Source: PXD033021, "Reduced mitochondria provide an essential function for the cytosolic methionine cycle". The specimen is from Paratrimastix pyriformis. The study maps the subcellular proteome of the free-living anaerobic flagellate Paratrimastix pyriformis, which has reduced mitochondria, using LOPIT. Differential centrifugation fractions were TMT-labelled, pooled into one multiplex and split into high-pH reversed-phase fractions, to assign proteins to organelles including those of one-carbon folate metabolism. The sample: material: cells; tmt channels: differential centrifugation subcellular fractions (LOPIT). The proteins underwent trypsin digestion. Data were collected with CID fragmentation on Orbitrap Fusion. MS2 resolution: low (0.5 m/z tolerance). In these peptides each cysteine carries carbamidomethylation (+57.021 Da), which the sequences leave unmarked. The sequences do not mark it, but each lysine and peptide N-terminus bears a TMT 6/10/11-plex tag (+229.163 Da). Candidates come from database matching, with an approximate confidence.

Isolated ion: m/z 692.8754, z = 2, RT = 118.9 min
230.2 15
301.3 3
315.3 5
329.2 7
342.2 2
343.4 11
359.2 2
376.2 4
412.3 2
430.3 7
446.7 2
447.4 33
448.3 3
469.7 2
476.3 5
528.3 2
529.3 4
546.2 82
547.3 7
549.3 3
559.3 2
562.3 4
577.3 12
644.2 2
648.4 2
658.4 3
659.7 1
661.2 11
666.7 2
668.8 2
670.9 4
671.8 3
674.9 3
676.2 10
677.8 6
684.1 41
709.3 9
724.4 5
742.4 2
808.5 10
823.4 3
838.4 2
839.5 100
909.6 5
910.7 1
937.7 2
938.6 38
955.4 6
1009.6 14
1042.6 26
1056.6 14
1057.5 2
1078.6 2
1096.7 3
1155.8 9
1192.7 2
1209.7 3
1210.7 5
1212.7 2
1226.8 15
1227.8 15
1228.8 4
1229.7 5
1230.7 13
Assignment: LSFFDVASNR
How sure: 99%
Molecular formula: C60[13C]4H98N15[15N]O18
Monoisotopic mass: 1383.7350 Da
Precursor error: +0.9 ppm
Matched intensity: 69%
Backbone bonds with an ion: 9 of 9
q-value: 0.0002
Precursor neutral mass: 1383.736 Da
Residues whose order the peaks leave open: none
Peak identities: 315.3 = a1, 343.4 = b1, 376.2 = y3, 447.4 = y4, 448.3 = y4 iso1, 529.3 = y5-NH3, 546.2 = y5, 547.3 = y5 iso1, 549.3 = a3, 559.3 = b3-H2O, 577.3 = b3, 661.2 = y6, 684.1 = precursor-H2O^2+, 724.4 = b4, 808.5 = y7, 839.5 = b5, 938.6 = b6, 955.4 = y8, 1009.6 = b7, 1042.6 = y9, 1078.6 = b8-H2O, 1096.7 = b8, 1192.7 = b9-H2O, 1210.7 = b9